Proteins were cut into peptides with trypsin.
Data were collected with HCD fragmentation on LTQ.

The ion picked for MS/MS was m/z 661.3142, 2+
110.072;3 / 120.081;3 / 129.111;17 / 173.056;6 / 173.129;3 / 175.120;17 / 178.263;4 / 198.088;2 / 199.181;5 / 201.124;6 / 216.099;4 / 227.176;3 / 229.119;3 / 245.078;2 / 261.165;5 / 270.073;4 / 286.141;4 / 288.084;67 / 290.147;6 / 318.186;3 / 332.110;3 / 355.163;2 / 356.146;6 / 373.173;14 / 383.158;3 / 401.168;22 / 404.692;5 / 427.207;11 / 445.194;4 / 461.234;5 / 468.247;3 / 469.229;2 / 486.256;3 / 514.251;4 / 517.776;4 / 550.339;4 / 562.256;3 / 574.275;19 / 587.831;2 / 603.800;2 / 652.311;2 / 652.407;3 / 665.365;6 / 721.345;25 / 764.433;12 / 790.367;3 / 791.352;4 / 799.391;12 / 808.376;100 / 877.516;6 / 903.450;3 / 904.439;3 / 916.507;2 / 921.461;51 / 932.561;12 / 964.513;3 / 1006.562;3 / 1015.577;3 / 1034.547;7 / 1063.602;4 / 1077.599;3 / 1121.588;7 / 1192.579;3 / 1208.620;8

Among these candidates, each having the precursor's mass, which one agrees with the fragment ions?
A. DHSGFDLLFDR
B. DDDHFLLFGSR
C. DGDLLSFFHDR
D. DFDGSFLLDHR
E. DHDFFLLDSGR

C = DGDLLSFFHDR. Match counts for b and y ions: 3 for A, 2 for B, 16 for C, 3 for D and 2 for E.

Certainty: secure
Assigned peaks: 175.120: y1; 290.147: y2; 427.207: y3; 574.275: y4; 721.345: y5; 808.376: y6; 404.692: y6 2+; 921.461: y7; 461.234: y7 2+; 1034.547: y8; 517.776: y8 2+; 603.800: y10 2+; 173.056: b2; 288.084: b3; 401.168: b4; 514.251: b5; 790.367: y6-H2O; 791.352: y6-NH3; 903.450: y7-H2O; 904.439: y7-NH3; 270.073: b3-H2O; 383.158: b4-H2O; 373.173: a4; 486.256: a5; 652.311: precursor-H2O 2+; 173.129: internal-LS-CO; 199.181: internal-LL-CO; 201.124: internal-LS; 227.176: internal-LL; 229.119: internal-DL; 286.141: internal-GDL; 110.072: imm(H); 120.081: imm(F)